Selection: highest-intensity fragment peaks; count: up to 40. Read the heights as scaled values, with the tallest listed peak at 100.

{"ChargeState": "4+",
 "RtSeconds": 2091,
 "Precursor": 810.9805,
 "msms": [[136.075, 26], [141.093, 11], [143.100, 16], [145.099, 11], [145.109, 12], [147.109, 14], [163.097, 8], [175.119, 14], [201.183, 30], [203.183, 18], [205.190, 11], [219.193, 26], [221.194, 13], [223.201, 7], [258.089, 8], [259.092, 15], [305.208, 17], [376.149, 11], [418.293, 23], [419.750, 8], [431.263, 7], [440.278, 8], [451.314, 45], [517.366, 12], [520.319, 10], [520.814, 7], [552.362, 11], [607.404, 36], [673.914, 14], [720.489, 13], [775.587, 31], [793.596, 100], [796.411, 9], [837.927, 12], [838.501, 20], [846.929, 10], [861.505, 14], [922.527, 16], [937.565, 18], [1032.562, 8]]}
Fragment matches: 136.075 = Imm-Y, 418.293 = b1, 451.314 = y1, 517.366 = b2, 607.404 = y3, 720.489 = y4, 838.501 = b5, 937.565 = b6
Sequence: (+304.21)-LVTYGVLAGDK(+304.21)GPIEQTGLIGVK(+304.21)
Estimated confidence: 90%
Calculated mass: 3239.9261 Da
Source protein: Allophycocyanin-B (apcD, B0JUJ7)
Location: 91-113
Order taken from the database: T3-G5, L7-L19, G21-V22

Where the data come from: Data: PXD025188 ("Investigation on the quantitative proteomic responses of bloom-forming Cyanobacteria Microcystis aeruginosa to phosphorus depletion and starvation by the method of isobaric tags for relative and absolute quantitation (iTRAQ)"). Source species: Microcystis aeruginosa. Cells ground in liquid nitrogen, TCA/acetone precipitation, SDT lysis, FASP trypsin digestion, 8-plex iTRAQ labelling, pooled, SCX fractionation into 15 fractions, C18 nanoLC-MS/MS (60 min) on Q Exactive, positive mode, top-10 HCD. Sample details: strain: FACHB-905; material: cells; medium: BG-11 with varied phosphorus; time: 7 days; mixed conditions: phosphorus 5.4 mg/L (2 replicates), 0.054 mg/L (3 replicates), 0 mg/L (3 replicates); fraction: SCX fraction 10. Digest: trypsin. How were the spectra acquired? On Q Exactive HF, using HCD.